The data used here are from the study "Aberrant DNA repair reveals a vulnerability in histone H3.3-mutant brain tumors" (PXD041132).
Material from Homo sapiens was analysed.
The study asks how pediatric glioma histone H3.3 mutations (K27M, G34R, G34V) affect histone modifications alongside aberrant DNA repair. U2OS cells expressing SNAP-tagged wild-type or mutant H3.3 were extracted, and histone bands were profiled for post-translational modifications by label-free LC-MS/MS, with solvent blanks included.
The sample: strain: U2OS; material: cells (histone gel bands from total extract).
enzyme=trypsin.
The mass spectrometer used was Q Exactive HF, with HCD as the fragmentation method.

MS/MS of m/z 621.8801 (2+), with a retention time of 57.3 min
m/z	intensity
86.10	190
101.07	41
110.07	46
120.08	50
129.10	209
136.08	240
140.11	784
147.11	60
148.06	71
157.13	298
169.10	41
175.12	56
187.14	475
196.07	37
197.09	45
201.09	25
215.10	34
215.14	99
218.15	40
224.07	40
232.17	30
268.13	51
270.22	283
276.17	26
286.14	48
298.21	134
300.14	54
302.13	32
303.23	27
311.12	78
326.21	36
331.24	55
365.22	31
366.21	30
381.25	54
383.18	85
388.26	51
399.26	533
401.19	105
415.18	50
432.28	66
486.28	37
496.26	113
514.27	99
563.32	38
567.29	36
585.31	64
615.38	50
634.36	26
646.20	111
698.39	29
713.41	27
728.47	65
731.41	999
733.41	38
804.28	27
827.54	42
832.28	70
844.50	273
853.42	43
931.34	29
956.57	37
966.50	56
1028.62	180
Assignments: y1 +K = 147.11 | y2 +A = 218.15 | y3 +I = 331.24 | y4 +T = 432.28 | y5 +M = 563.32 | y6 +A = 634.36 | y7 +P = 731.41 | y7²⁺ = 366.21 | y8 +I = 844.50 | y9 +K[+56.0262] = 1028.62 | b2 +TL = 215.14 | b3 +K[+56.0262] = 399.26 | y1-H2O = 129.10 | y7-H2O = 713.41 | b3-H2O = 381.25 | a2 = 187.14 | PA internal = 169.10 | LK[+56.0262]-CO internal = 270.22 | LK[+56.0262] internal = 298.21 | PAM internal = 300.14 | PAMT internal = 401.19 | PAMTI internal = 514.27 | PAMTIA internal = 585.31 | imm L/I = 86.10
Ranked matches:
  TLK[+56.0262]IPAMTIAK (prob. 90%)
Chemical formula: C57H103N13O15S
Calculated monoisotopic mass: 1241.7417 Da
Precursor mass error: +3.1 ppm
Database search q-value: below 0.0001
Protein match: 60 kDa heat shock protein, mitochondrial (HSPD1, P10809)
Species: Homo sapiens
Neutral mass: 1241.746 Da
Stretches of unproven order: T1-L2